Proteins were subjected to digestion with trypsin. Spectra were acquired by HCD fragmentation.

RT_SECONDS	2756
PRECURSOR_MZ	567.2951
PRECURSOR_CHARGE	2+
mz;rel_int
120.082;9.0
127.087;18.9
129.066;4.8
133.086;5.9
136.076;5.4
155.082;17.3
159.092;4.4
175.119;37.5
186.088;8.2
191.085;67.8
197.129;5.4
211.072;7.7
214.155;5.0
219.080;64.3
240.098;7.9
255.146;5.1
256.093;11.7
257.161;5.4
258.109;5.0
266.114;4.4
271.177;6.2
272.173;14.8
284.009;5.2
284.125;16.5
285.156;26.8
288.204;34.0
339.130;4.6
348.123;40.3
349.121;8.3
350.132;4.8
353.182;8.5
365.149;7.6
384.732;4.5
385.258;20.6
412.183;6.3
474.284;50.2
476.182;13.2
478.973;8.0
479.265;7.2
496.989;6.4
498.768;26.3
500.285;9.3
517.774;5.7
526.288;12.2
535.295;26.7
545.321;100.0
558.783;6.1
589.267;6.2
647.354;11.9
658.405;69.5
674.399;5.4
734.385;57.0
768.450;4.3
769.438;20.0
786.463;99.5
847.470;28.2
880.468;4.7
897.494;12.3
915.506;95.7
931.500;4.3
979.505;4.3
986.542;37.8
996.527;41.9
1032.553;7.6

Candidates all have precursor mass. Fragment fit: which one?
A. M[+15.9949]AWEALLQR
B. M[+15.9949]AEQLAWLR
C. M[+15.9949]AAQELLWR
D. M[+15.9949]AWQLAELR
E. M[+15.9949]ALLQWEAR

Candidate B.

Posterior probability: 99%
Interpreted peaks: [(155.082, "b2-CH4SO"), (159.092, "immonium W"), (175.119, "y1"), (191.085, "a2"), (219.080, "b2"), (240.098, "int. EQ-H2O"), (258.109, "int. EQ"), (271.177, "y2-NH3"), (284.125, "b3-CH4SO"), (288.204, "y2"), (348.123, "b3"), (412.183, "b4-CH4SO"), (474.284, "y3"), (476.182, "b4"), (535.295, "prec-CH4SO++"), (545.321, "y4"), (558.783, "prec-NH3++"), (589.267, "b5"), (658.405, "y5"), (769.438, "y6-NH3"), (786.463, "y6"), (897.494, "y7-H2O"), (915.506, "y7"), (986.542, "y8")]